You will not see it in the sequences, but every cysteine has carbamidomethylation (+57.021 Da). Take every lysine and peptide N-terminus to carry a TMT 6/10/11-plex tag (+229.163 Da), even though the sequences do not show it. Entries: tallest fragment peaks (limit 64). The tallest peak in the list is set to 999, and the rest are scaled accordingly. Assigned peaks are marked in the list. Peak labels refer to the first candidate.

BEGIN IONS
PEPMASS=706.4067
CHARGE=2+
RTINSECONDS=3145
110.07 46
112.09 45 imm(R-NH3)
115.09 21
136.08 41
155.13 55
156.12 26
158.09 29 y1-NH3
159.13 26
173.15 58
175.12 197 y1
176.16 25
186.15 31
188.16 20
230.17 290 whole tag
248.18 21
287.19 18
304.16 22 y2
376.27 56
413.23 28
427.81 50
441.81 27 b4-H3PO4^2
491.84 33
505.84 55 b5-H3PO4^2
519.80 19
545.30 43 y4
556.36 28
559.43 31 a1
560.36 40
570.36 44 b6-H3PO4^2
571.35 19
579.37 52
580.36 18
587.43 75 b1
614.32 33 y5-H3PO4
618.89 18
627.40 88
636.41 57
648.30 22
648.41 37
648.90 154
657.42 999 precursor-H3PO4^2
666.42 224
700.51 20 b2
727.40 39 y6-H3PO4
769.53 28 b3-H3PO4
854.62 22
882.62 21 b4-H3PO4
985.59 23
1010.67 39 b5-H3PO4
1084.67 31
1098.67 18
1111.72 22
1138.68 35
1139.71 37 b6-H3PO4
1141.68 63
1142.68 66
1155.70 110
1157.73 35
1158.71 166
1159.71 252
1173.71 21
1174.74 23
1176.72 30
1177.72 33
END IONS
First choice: KLS[Phospho]LQER, 0.99
Molecular formula: C53[13C]8H109N14[15N]2O19P; Theoretical neutral mass: 1410.8002 Da; Error: -0.9 ppm; Explained intensity: 48%; Backbone bonds with an ion: 5 of 6

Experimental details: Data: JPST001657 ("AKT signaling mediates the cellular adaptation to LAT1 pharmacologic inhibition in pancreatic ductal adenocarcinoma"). The sample analysed here came from Homo sapiens. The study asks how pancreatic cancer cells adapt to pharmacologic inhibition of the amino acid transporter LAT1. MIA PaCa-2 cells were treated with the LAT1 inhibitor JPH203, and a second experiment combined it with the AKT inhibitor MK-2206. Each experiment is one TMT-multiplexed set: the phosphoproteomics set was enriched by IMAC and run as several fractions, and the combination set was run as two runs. Proteins were proteolysed with trypsin. Source instrument: Q Exactive.